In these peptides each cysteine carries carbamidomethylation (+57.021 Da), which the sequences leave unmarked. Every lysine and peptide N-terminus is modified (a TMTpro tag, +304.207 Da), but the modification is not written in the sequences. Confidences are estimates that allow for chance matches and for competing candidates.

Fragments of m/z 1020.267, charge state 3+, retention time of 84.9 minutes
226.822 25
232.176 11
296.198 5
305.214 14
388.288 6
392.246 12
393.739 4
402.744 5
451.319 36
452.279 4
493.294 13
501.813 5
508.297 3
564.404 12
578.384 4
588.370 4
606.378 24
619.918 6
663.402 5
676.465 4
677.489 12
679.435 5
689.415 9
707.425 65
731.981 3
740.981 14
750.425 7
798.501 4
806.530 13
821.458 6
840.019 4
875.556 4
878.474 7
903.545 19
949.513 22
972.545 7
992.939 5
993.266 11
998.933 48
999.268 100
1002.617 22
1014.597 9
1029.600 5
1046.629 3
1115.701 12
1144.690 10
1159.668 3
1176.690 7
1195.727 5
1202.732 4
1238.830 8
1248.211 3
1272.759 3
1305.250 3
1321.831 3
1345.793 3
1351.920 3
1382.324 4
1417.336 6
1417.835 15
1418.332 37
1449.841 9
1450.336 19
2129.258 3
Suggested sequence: STLTPVVISNM[Oxidation]DEIKELIK
Confidence: 0.99
Competing matches: none
Monoisotopic mass: 3057.7817 Da | Share of listed intensity explained: 67% | Backbone bonds with an ion: 16 of 18 | Precursor neutral mass: 3057.779 Da | Stretches of unproven order: P5-V6, N10-M11
Explained peaks: y1 (451.319); y2 (564.404); y3 (677.489); y4 (806.530); y5 (1238.830); y5++ (619.918); y6 (1351.920); y6++ (676.465); y7++ (740.981); y8++ (798.501); y11++ (972.545); y15++ (1176.690); b1 (392.246); b2 (493.294); b3 (606.378); b4 (707.425); b6 (903.545); b7 (1002.617); b8 (1115.701); b9 (1202.732); b17++ (1248.211); y7-H2O++ (731.981); y15-CH4SO++ (1144.690); b3-H2O (588.370); b4-H2O (689.415); a3 (578.384); a4 (679.435); a6 (875.556); precursor-CH4SO+++ (998.933); precursor-NH3+++ (1014.597); int PVV (296.198); intact tag (305.214); precursor-CH4SO+++ isotope (999.268)

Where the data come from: The proteins had been digested by trypsin. The mass spectrometer used for acquisition was Orbitrap Fusion Lumos.